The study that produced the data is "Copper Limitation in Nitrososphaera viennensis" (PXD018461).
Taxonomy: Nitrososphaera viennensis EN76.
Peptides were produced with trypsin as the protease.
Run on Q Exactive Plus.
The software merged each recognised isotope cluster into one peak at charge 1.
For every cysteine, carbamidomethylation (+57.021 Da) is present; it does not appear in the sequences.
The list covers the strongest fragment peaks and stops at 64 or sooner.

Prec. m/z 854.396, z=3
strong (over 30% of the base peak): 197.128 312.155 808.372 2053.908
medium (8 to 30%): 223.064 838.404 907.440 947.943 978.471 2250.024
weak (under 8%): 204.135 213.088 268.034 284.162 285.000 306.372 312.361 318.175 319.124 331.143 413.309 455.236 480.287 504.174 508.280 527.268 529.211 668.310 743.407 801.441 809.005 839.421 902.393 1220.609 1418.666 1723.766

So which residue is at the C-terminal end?
K (lysine).

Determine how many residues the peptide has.
23 residues in total.

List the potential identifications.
{"PVDPVCGIEMDQELAVSHEHNGK": "99%"}

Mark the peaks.
b2 = 197.128, y2 = 204.135, int(DP) = 213.088, a3 = 284.162, b3 = 312.155, y3 = 318.175, int(CGI) = 331.143, y4 = 455.236, int(EMDQ) = 504.174, b5 = 508.280, int(PVCGI) = 527.268, b6 = 668.310, y7 = 808.372, b8 = 838.404, y8 = 907.440, y9 = 978.471, y11 = 1220.609, y15 = 1723.766, y18 = 2053.908, y20 = 2250.024

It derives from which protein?
YHS domain containing protein (NVIE_028590, A0A060HNT2), residues 2 to 24.

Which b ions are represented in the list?
b2, b3, b5, b6 and b8.

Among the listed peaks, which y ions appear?
y2, y3, y4, y7, y8, y9, y11, y15, y18 and y20.